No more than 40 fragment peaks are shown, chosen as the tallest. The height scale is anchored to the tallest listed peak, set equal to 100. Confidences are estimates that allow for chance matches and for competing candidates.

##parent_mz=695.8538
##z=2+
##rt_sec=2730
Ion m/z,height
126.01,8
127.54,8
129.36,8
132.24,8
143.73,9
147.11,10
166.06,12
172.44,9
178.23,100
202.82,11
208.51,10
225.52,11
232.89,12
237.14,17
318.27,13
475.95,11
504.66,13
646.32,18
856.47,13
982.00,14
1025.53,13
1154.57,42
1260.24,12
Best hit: VHEDIYPNIYK - 90%
Mods: none | Formula: C65H95N15O19 | Cleavages seen: 4 of 10 | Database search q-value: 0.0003 | Organism: Plasmodium berghei | Measured neutral mass: 1389.693 Da | Residues the ladder does not order: D4-Y10
Explained peaks: 1154.57 y9, 646.32 y10^2, 237.14 b2, 1025.53 y8, 147.11 y1

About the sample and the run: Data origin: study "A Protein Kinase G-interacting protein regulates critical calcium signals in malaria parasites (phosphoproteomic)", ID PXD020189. The sample material stems from Plasmodium berghei ANKA. The sample: strain: ANKA. Proteolysis: trypsin. Mass spectrometer used: Orbitrap Fusion Lumos.